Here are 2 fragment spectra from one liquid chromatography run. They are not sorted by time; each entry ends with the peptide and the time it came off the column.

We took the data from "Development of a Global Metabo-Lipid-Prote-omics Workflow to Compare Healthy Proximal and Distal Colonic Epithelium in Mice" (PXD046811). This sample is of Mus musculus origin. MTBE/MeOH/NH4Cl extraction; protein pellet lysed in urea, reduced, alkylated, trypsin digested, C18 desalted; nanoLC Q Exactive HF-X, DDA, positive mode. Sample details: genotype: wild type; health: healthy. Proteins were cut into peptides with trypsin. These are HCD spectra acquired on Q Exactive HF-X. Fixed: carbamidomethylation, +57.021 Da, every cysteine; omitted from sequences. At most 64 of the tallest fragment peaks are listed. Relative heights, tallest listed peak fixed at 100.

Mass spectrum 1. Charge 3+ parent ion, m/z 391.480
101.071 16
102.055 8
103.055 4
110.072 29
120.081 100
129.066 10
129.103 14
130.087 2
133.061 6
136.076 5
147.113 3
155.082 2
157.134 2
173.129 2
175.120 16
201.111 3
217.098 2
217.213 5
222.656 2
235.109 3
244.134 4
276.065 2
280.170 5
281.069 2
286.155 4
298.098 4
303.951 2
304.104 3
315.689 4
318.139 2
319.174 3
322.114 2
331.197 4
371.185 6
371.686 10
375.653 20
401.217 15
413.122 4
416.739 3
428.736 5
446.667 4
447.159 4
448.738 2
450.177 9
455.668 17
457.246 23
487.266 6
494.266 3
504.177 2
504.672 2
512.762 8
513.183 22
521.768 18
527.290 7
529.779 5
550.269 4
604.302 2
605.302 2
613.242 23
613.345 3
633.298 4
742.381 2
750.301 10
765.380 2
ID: FDCHYCRD
Conf.: 99%
Annotated peaks:
  110.072 Imm-H
  120.081 Imm-F
  136.076 Imm-Y
  235.109 a(2)
  276.065 DC internal
  298.098 CH internal
  375.653 y(5)^2+
  413.122 DCH internal
  446.667 y(6)-H2O^2+
  447.159 y(6)-NH3^2+
  450.177 y(3)
  455.668 y(6)^2+
  504.177 y(7)-H2O^2+
  504.672 y(7)-NH3^2+
  513.183 y(7)^2+
  613.242 y(4)
  750.301 y(5)
Eluted at 32.1 min

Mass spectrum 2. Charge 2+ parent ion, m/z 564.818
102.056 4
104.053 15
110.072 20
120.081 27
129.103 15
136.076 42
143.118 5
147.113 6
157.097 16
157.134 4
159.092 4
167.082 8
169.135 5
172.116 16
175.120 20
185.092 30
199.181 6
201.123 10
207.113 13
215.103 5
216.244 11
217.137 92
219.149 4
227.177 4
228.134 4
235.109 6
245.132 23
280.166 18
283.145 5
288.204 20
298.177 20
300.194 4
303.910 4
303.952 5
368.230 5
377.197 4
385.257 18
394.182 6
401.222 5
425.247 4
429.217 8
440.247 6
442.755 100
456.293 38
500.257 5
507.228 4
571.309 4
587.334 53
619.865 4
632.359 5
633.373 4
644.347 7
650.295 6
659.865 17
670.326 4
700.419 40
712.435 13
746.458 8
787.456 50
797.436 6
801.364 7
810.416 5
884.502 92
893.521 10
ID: MLPSLMAPLR
Conf.: 99%
Annotated peaks:
  104.053 Imm-M
  157.097 PS-CO internal
  167.082 PS-H2O internal
  175.120 y(1)
  185.092 PS internal
  201.123 SL internal
  217.137 a(2)
  245.132 b(2)
  280.166 LPS-H2O internal
  288.204 y(2)
  298.177 LPS internal
  368.230 y(3)-NH3
  385.257 y(3)
  401.222 a(4)
  429.217 b(4)
  442.755 y(8)^2+
  456.293 y(4)
  500.257 PSLMA internal
  587.334 y(5)
  700.419 y(6)
  787.456 y(7)
  884.502 y(8)
Eluted at 92.4 min